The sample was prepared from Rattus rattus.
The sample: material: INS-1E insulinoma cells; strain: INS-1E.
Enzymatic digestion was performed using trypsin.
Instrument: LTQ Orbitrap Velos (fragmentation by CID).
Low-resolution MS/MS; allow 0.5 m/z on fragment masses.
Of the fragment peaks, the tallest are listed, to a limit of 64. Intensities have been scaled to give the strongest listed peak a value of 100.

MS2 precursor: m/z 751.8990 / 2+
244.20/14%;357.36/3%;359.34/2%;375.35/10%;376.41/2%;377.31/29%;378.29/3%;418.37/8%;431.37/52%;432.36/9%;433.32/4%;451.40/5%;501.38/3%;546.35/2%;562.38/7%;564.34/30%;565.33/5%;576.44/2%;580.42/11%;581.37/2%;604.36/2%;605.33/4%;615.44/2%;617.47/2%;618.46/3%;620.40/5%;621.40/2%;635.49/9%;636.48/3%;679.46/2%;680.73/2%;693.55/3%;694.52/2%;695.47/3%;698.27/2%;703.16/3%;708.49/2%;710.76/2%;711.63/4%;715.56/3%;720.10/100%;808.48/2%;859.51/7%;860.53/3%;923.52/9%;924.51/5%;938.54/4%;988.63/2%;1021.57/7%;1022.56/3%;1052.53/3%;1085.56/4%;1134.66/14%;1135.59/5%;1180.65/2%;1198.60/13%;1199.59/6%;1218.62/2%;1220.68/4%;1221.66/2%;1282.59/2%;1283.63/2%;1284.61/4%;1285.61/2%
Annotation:
y(1): 451.40
y(2): 580.42
y(3): 695.47
y(5): 938.54
y(6): 1085.56
b(1): 418.37
b(3): 679.46
b(4): 808.48
b(5): 923.52
b(6): 1052.53
y(2)-H2O: 562.38
y(2) iso1: 581.37
b(5) iso1: 924.51
Peptide matches:
* [iTRAQ8plex]-LM[Oxidation]NEDEK[iTRAQ8plex] (confidence 0.90)
Modified residues: an iTRAQ 8-plex tag on the N-terminus, oxidation on M2 and an iTRAQ 8-plex tag on K7; Molecular formula: C49[13C]14H107N15[15N]2O22S; Bonds covered: 6 of 6; Source protein: Inhibitor of nuclear factor kappa-B kinase subunit beta (Ikbkb, Q9QY78); Position in protein: 635-641; Observed mass: 1501.783 Da